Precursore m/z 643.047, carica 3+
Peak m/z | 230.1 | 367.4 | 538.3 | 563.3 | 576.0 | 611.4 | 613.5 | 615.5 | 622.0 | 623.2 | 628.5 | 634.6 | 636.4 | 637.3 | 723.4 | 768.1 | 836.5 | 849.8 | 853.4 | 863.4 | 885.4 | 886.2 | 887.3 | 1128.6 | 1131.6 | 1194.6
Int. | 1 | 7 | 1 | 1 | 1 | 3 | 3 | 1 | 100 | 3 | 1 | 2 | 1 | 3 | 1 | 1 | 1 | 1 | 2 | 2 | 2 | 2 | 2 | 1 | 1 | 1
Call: (tmt)-YLGAM(ox)QVADK(tmt)K(tmt)
Probability correct: 90%
Elemental formula: C78[13C]12H150N17[15N]3O23S | Calculated mass: 1926.1217 Da | Explained intensity: 8% | Bonds covered: 1 of 10 | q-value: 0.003 | Neutral mass: 1926.119 Da | Order not fixed by the main ion series: Y1-D9
Peak labels: 367.4 (y2 2+) | 637.3 (precursor-H2O 3+) | 1194.6 (b9)

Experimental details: In terms of species, the sample is from Homo sapiens. Experimental condition: fraction: 18. Protein cleavage by trypsin. Tandem mass spectra were obtained on Orbitrap Fusion Lumos by means of CID fragmentation. Fragment tolerance: 0.5 m/z.